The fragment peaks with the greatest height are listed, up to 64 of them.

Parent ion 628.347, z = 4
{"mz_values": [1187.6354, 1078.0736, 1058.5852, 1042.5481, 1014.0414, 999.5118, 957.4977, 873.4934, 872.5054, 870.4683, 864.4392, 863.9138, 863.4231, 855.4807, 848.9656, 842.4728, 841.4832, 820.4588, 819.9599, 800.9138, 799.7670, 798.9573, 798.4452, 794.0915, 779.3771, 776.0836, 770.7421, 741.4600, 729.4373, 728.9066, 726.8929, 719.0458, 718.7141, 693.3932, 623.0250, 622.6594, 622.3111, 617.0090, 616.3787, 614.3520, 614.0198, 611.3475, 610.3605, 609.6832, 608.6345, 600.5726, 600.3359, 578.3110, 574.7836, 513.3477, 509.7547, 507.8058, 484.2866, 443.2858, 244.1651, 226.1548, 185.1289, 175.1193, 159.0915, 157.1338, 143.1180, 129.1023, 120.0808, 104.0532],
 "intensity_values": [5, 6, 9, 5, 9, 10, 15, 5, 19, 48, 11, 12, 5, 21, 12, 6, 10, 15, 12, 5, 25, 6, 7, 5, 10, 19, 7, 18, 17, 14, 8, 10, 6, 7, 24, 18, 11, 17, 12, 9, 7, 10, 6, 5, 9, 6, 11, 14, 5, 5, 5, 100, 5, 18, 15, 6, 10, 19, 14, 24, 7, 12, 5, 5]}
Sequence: LAGNKIGKEGNLQEWMIDRIPK
Estimated confidence: 99%
Modifications: none
Chemical formula: C111H184N32O32S
Calculated mass: 2509.3475 Da
Explained intensity: 36%
Backbone bonds with an ion: 12 of 21
Taxon: Akkermansia muciniphila
Precursor neutral mass: 2509.359 Da
Fragment assignments:
immonium M: 104.0532
y1-H2O: 129.1023
a2: 157.1338
immonium W: 159.0915
b2: 185.1289
y2-H2O: 226.1548
y2: 244.1651
b5: 484.2866
y4: 513.3477
y5-H2O: 610.3605
y5-NH3: 611.3475
b19(3+): 718.7141
b19(3+)+i: 719.0458
b14(2+): 726.8929
y6: 741.4600
y20(3+): 776.0836
y21(3+): 799.7670
y7-NH3: 855.4807
y7: 872.5054
y16(2+): 957.4977
b18(2+): 999.5118
y17(2+): 1014.0414
y8: 1058.5852
y18(2+): 1078.0736
y9: 1187.6354

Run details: Origin (species): Akkermansia muciniphila ATCC BAA-835. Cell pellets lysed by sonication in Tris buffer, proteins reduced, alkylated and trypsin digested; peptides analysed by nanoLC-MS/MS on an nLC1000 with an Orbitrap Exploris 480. The sample: strain: MucT (ATCC BAA-835); material: cells; medium: basal medium; treatment: vehicle control; time: 12 h. The proteins were cleaved with trypsin. The fragmentation method was HCD, and the measurements were made on Orbitrap Exploris 480.